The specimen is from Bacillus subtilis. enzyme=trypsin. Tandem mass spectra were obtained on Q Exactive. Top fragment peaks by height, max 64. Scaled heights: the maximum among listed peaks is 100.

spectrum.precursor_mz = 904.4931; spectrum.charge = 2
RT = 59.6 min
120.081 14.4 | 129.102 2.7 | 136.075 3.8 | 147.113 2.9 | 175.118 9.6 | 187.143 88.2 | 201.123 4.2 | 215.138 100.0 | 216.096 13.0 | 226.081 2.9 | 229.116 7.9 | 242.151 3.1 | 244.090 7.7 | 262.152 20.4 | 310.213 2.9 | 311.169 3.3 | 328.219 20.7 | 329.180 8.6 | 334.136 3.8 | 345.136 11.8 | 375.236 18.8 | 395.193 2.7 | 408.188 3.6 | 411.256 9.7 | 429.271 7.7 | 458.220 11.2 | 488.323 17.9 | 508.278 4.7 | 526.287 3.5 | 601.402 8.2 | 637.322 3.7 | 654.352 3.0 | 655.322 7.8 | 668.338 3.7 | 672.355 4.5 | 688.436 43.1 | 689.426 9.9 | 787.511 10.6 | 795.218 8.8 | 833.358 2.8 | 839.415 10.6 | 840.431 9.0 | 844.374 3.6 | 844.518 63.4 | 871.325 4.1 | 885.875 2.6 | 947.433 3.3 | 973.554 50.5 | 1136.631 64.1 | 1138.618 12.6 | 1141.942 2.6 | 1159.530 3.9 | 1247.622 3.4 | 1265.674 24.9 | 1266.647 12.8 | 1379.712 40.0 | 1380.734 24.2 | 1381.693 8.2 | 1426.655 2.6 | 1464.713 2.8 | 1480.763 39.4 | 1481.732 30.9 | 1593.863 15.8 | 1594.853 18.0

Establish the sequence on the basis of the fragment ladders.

The precursor at m/z 904.4931 with charge 2+ has a neutral mass of 1806.972 Da.

Reading the y ions from the C-terminus, with water plus a proton (19.018) as the start:
y1 175.118: +156.100 = R
y2 262.152: +87.034 = S
y3 375.236: +113.084 = L/I
y4 488.323: +113.087 = L/I
y5 601.402: +113.079 = L/I
y6 688.436: +87.034 = S
y7 787.511: +99.075 = V
y8 844.518: +57.007 = G
y9 973.554: +129.036 = E
y10 1136.631: +163.077 = Y
y11 1265.674: +129.043 = E
y12 1379.712: +114.038 = N
y13 1480.763: +101.051 = T
y14 1593.863: +113.100 = L/I
Subtracting the last y ion from MH+: 214.12 = a gap consistent with L/I + T

b ions, from the N-terminus, starting at a proton (1.007):
b2 215.138: +214.131 = a gap consistent with L/I + T
b3 328.219: +113.081 = L/I
b4 429.271: +101.052 = T
b6 672.355: +243.084 = a gap consistent with D + Q, or E + N, or G + W

Reading, N- to C-terminus: [214.131]LTNEYEGVSLLLSR (unresolved stretches are given as masses). I and L are not distinguished.

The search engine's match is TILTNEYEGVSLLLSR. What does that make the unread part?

TI weighs 214.132, for the gap of 214.131.
Peptide mass: 1806.973 Da (calculated).

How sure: near certain
Ions assigned: immonium Y at 136.075 | y1 at 175.118 | a2 at 187.143 | internal-SL at 201.123 | b2 at 215.138 | internal-TN at 216.096 | y2 at 262.152 | b3-H2O at 310.213 | internal-LTN-H2O at 311.169 | b3 at 328.219 | internal-LTN at 329.180 | y3 at 375.236 | b4-H2O at 411.256 | b4 at 429.271 | y4 at 488.323 | b5-NH3 at 526.287 | y5 at 601.402 | b6-H2O at 654.352 | b6-NH3 at 655.322 | b6 at 672.355 | y6 at 688.436 | y7 at 787.511 | y8 at 844.518 | b8-NH3 at 947.433 | y9 at 973.554 | y10 at 1136.631 | y11 at 1265.674 | y12 at 1379.712 | y13 at 1480.763 | y14 at 1593.863 | y14 iso1 at 1594.853